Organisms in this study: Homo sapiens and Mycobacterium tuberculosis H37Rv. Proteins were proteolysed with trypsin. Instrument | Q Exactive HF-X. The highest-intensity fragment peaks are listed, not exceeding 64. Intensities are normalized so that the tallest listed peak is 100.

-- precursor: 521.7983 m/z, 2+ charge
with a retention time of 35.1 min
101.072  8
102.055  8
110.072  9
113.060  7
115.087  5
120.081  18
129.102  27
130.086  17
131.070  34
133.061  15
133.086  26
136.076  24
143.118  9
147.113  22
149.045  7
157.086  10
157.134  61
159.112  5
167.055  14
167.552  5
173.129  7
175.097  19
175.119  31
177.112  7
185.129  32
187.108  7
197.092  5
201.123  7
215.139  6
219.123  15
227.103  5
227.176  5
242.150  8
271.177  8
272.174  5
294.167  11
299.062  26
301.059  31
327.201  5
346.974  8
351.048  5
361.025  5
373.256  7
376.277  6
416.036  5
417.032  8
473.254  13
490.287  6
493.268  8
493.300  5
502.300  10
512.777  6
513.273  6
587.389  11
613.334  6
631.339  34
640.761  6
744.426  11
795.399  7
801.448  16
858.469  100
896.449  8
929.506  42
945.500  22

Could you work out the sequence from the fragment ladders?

Precursor neutral mass is 1041.582 Da (m/z 521.7983, charge state 2+).

y-ion ladder, read starting at the C-terminus, from H2O plus a proton (19.018):
y1 175.119: +156.101 = R
y3 373.256: +198.137 = possibly V + V
y4 502.300: +129.044 = E
y5 631.339: +129.039 = E
y6 744.426: +113.087 = L/I
y7 801.448: +57.022 = G
y8 858.469: +57.021 = G
y9 929.506: +71.037 = A
Difference between MH+ and the last y ion: 113.08 = L/I

From the N-terminus, the b series, with one proton (1.007) as its origin:
b2 185.129: +184.122 = a gap (could be A + L/I, in either order)
b3 242.150: +57.021 = G

These steps get as far as LAGGLEE[198.137 Da]R, leaving the gaps open. Mass does not tell L from I, so L stands for either.

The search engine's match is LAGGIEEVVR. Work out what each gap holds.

198.137 = VV (calculated 198.137)
Total: 1041.582 Da calculated, 1041.582 Da from the precursor.

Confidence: secure
Assigned peaks:
  175.119 y1
  373.256 y3
  502.300 y4
  631.339 y5
  744.426 y6
  801.448 y7
  858.469 y8
  929.506 y9
  185.129 b2
  242.150 b3
  613.334 y5-H2O
  157.134 a2
  102.055 E immonium